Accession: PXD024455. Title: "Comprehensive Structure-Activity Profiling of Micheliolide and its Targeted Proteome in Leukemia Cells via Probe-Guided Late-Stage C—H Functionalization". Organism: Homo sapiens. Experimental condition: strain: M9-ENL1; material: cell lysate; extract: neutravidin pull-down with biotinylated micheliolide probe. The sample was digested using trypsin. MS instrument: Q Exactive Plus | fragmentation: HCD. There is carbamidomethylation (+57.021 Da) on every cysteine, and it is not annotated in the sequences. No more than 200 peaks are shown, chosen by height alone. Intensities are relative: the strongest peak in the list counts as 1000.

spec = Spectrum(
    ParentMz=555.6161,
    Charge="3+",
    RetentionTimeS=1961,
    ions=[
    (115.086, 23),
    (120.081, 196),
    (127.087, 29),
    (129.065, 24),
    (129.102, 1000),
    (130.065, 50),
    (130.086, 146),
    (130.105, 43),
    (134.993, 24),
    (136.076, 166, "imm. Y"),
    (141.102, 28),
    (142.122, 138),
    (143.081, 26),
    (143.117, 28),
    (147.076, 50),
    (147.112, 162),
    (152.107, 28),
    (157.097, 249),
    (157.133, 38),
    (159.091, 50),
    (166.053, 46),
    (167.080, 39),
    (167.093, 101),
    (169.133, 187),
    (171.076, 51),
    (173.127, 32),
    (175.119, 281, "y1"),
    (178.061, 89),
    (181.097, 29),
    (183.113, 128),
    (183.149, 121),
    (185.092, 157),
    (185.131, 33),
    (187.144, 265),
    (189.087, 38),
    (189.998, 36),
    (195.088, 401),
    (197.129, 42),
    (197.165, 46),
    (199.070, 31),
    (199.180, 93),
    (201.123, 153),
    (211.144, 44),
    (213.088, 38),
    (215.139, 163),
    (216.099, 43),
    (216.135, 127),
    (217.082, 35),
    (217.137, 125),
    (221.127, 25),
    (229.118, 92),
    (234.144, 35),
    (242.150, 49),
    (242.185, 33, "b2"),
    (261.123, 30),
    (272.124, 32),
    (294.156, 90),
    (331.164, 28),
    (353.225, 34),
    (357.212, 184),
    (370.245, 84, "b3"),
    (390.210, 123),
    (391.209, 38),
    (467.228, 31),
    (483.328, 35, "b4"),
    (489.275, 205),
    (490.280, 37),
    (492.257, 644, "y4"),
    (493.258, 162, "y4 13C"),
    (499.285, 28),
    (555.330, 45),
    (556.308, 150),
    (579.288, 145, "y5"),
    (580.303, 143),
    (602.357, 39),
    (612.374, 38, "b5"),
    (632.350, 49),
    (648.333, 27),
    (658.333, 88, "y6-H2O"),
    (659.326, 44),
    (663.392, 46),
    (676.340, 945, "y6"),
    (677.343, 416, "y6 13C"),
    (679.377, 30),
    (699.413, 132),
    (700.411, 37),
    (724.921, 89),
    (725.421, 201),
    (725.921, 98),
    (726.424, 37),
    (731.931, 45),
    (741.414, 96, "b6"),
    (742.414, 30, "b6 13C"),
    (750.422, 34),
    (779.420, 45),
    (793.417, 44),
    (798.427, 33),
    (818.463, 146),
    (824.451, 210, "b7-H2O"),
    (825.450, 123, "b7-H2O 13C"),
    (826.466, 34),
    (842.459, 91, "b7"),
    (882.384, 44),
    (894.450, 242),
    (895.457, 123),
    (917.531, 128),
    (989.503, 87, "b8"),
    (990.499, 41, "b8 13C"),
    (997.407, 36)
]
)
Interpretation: KLQLEETM[+15.9949]PSPYGR
Confidence: 99%
Elemental formula: C72H117N19O24S
Calculated monoisotopic mass: 1663.8240 Da
Mass error: +1.5 ppm
Bond coverage: 10 of 13
Taxon: Homo sapiens
Neutral mass: 1663.826 Da